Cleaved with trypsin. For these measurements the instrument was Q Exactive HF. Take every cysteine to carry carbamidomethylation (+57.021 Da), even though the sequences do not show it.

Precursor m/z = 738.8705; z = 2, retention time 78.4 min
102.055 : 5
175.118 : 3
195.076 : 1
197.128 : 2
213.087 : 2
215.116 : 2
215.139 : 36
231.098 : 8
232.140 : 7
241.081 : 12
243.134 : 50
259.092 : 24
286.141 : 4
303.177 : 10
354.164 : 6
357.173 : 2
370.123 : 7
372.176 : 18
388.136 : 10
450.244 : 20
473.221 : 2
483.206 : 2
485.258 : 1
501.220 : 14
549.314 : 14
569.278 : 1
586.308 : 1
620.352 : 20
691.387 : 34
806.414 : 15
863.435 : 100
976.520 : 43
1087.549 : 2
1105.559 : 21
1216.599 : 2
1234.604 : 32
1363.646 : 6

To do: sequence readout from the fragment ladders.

The precursor, m/z 738.8705 with charge state 2+, has neutral mass 1475.726 Da.

With water plus a proton (19.018) as the starting point, the y ladder from the C-terminus reads:
y1 175.118: +156.100 = R
y2 232.140: +57.022 = G
y3 303.177: +71.037 = A
y4 450.244: +147.067 = F
y5 549.314: +99.070 = V
y6 620.352: +71.038 = A
y7 691.387: +71.035 = A
y8 806.414: +115.027 = D
y9 863.435: +57.021 = G
y10 976.520: +113.085 = L/I
y11 1105.559: +129.039 = E
y12 1234.604: +129.045 = E
y13 1363.646: +129.042 = E
Delta mass, final y ion to intact peptide (MH+): 113.09 = L/I

b-ion ladder, read starting at the N-terminus, from a single proton (1.007):
b2 243.134: +242.127 = maybe E + L/I, or K + N; order not shown
b3 372.176: +129.042 = E
b4 501.220: +129.044 = E

Peptide: IEEELGDAAVFAGR | calculated mass: 1475.726 Da. The mass differences alone cannot distinguish L from I.

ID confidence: confident
Peaks accounted for: 863.435 y9, 243.134 b2, 976.520 y10, 215.139 a2, 691.387 y7, 1234.604 y12, 259.092 internal-EE, 1105.559 y11, 620.352 y6, 450.244 y4, 372.176 b3, 806.414 y8, 501.220 b4, 549.314 y5, 241.081 internal-EE-H2O, 388.136 internal-EEE, 303.177 y3, 231.098 internal-EE-CO, 232.140 y2, 370.123 internal-EEE-H2O, 354.164 b3-H2O, 1363.646 y13, 102.055 imm. E, 286.141 internal-LGD, 175.118 y1, 483.206 b4-H2O, 1216.599 y12-H2O, 215.116 y2-NH3, 1087.549 y11-H2O, 473.221 a4